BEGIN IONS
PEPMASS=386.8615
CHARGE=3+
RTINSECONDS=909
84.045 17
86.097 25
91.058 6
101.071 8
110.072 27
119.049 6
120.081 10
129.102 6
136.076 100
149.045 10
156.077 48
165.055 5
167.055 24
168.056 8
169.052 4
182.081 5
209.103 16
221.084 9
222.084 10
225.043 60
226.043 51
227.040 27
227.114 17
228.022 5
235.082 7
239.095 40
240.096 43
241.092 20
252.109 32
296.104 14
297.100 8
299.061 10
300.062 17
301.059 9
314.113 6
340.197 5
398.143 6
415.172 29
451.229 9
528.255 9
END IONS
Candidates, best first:
1. NHYLYQIAH - 99%
Mods: none
Chemical formula: C54H75N15O14
Calculated monoisotopic mass: 1157.5618 Da
Mass error: +0.8 ppm
Share of listed intensity explained: 46%
Cleavages seen: 6 of 8
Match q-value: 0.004
Organism: Homo sapiens
Precursor neutral mass: 1157.563 Da
Order not shown by the fragments: N1-H2, Y5-Q6
Fragment annotation: 84.045 imm(Q-NH3); 86.097 imm(L/I); 101.071 imm(Q); 110.072 imm(H); 136.076 imm(Y); 156.077 y1; 209.103 y2-H2O; 227.114 y2; 235.082 b2-NH3; 252.109 b2; 340.197 y3; 398.143 b3-NH3; 415.172 b3; 451.229 y4-NH3; 528.255 b4

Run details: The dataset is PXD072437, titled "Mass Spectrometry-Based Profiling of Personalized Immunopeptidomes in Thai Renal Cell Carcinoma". Taxon: Homo sapiens. The sample: material: kidney tumour tissue; clinical group: renal cell carcinoma; extract: HLA class I immunopeptides (W6/32 immunoprecipitation); fraction: 2. Peptides analyzed as is, no protease digest. Run on Q Exactive HF.